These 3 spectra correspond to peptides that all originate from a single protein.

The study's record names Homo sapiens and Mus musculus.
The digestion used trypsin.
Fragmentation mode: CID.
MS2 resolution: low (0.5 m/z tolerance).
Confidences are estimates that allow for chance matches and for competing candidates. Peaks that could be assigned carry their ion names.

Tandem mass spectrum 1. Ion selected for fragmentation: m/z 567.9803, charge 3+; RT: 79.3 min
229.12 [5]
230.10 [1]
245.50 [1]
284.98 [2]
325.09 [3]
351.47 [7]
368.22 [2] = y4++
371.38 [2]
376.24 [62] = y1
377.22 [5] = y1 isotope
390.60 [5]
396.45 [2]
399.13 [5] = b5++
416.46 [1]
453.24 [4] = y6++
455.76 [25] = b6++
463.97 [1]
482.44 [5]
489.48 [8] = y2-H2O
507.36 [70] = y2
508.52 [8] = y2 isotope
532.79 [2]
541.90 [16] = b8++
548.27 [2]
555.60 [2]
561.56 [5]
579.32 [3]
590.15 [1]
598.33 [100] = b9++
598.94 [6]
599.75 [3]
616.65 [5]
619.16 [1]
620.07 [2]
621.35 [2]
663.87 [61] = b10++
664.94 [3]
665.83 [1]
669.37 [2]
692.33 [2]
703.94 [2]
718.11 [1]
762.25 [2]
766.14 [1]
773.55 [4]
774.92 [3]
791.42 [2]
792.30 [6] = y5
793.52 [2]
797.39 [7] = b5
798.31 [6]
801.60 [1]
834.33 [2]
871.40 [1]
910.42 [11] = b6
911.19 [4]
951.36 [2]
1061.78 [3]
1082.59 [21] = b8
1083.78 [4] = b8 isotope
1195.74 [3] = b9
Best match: (tmt)-GDFTFIGDLMK(tmt)
P(correct): 99%

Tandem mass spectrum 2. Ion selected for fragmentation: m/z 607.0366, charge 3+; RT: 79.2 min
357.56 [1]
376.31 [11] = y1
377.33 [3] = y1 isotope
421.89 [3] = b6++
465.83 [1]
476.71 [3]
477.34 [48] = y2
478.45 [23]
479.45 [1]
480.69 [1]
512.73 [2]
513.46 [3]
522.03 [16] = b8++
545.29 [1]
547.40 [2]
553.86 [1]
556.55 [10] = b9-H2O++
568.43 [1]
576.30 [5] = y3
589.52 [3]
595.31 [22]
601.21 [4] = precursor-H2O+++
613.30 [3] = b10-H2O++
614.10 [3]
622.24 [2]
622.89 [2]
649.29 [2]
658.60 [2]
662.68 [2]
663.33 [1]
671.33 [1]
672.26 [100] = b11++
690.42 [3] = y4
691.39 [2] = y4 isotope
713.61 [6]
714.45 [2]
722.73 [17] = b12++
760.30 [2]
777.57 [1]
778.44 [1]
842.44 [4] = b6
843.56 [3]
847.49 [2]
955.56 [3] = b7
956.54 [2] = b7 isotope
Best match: (tmt)-ALSLVELSSNVTK(tmt)
P(correct): 99%

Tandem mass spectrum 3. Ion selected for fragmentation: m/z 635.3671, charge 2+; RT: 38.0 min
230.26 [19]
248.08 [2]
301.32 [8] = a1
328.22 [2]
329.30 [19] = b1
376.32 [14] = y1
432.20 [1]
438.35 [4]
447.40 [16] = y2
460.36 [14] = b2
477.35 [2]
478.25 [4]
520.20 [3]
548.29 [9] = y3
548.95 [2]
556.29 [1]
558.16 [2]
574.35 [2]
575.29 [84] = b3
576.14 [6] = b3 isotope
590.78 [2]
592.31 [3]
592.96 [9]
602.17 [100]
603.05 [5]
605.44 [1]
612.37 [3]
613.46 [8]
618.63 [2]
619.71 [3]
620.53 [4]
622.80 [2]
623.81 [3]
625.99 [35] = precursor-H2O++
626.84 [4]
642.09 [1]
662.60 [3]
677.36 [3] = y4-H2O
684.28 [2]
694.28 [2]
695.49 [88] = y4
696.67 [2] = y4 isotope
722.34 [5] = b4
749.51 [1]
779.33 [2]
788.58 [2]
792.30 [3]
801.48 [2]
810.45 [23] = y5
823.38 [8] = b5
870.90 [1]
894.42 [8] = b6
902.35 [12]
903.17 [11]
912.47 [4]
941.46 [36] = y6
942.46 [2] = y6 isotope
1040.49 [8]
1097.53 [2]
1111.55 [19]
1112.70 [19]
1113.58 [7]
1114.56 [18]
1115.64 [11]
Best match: (tmt)-VMDFTAK(tmt)
P(correct): 99%

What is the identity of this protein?
Non-SMC condensin I complex, subunit G (Ncapg, E9PWG6, Mus musculus).

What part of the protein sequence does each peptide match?
VMDFTAK (68-74), GDFTFIGDLMK (387-397), ALSLVELSSNVTK (851-863).

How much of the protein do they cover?
3% (31 of 1004 residues).